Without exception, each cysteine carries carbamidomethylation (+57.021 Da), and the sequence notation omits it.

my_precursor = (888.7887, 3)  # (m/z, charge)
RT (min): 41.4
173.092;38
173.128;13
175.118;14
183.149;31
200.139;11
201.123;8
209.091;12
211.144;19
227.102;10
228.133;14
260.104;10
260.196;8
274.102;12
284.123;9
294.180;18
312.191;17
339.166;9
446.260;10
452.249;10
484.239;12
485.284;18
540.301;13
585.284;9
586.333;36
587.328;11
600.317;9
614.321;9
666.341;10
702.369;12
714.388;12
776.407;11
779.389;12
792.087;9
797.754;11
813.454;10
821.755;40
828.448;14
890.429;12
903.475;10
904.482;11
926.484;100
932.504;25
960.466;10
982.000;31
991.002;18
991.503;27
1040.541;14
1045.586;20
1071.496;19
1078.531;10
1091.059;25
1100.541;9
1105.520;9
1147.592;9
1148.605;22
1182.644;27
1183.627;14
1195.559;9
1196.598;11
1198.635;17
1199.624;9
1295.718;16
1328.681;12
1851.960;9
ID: SGEPLTVQ(deam)PGDGMVLHLSQASLGELK
Probability: 90%
Elemental formula: C115H190N30O40S; Monoisotopic mass: 2663.3476 Da; Precursor error: -1.3 ppm; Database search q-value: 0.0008; Residues the ladder does not order: S1-E3, P9-V14, S18-L22, G23-E24, L25-K26
Peaks accounted for: y2 260.20; b3 274.10; internal-GEP 284.12; internal-PLT-H2O 294.18; internal-PLT 312.19; y4 446.26; b5 484.24; internal-PLTVQ(deam) 540.30; b6 585.28; b7-H2O 666.34; y23 3+ 797.75; y8-NH3 828.45; y18 2+ 926.48; y9 932.50; y19-H2O 2+ 982.00; y19 2+ 991.00; y19 2+ isotope 991.50; y20 2+ 1040.54; y10 1045.59; y21 2+ 1091.06; y22 2+ 1147.59; y11 1182.64; y12 1295.72; y18 1851.96

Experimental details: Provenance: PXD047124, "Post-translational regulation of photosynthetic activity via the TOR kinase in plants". The sample was sourced from Nicotiana benthamiana. Conditions of this sample: material: leaf; treatment: AZD-8055 (TOR inhibitor); dose: 10 µM. Protease: trypsin. Instrument and fragmentation method: Q Exactive, HCD.